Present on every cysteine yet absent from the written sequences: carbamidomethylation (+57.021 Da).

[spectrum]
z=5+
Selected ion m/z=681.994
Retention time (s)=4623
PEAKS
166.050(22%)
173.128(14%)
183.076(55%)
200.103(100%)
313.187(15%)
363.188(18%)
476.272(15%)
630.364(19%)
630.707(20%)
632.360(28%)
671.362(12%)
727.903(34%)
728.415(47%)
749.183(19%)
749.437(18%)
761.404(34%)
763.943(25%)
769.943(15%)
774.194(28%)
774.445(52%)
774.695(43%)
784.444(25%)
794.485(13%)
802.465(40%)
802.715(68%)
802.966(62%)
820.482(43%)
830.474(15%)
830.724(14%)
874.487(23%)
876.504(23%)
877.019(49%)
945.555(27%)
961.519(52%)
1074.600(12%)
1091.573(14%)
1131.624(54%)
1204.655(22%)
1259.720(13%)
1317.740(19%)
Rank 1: AQLTGSITKFDGALIHLIAPVKGLSLEGVLSEK
Confidence in the match: almost certain, 99%
Modifications: none; Calculated monoisotopic mass: 3404.9283 Da; Share of listed intensity explained: 49%; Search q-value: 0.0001; Observed mass: 3404.934 Da
Peak identities:
183.076: b2-NH3
200.103: b2
313.187: b3
363.188: y3
476.272: y4
630.364: y12²⁺
630.707: y18³⁺
632.360: y6
761.404: y7
763.943: y15²⁺
820.482: y16²⁺
874.487: y8
877.019: y17²⁺
945.555: y18²⁺
961.519: y9
1074.600: y10
1131.624: y11
1259.720: y12

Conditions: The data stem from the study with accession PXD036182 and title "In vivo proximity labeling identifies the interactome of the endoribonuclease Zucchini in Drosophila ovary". Sample organism: Drosophila melanogaster. Conditions of this sample: material: ovary; genotype: transgenic Zucchini-TurboID; treatment: bait: Zucchini-TurboID; extract: streptavidin-enriched biotinylated peptides. Digestion of the proteins employed trypsin. Instrument: Orbitrap Eclipse; fragmentation: HCD.